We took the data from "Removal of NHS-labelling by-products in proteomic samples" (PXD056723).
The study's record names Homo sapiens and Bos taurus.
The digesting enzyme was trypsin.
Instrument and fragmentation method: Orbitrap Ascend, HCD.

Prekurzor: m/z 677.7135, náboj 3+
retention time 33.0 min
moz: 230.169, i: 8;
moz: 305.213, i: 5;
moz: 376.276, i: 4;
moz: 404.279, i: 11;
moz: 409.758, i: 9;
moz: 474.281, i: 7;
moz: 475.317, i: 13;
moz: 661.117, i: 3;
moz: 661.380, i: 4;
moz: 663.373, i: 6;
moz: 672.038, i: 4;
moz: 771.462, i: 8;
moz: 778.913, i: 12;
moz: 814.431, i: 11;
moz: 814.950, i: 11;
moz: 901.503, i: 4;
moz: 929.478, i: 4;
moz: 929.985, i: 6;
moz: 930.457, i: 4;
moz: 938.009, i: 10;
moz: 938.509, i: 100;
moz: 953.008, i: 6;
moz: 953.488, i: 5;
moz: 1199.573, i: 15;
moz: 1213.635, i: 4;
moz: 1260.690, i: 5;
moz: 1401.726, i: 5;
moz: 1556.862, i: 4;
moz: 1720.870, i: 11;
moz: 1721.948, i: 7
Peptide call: (+304.21)-VAPAQPSEEGPGRK(+304.21) (confidence 90%)
Mods: a TMTpro tag on the N-terminus and a TMTpro tag on K14 | Calculated mass: 2030.1406 Da | Precursor error: -10.8 ppm | Bond coverage: 5 of 13 | Species: Homo sapiens
Fragment assignments: 305.213 [whole tag] | 404.279 [b1] | 409.758 [y5++] | 474.281 [y6++] | 475.317 [b2] | 672.038 [parent-NH3+++] | 771.462 [b5] | 778.913 [y12++] | 814.431 [y13++] | 938.509 [b7-NH3] | 1213.635 [b9] | 1260.690 [y9]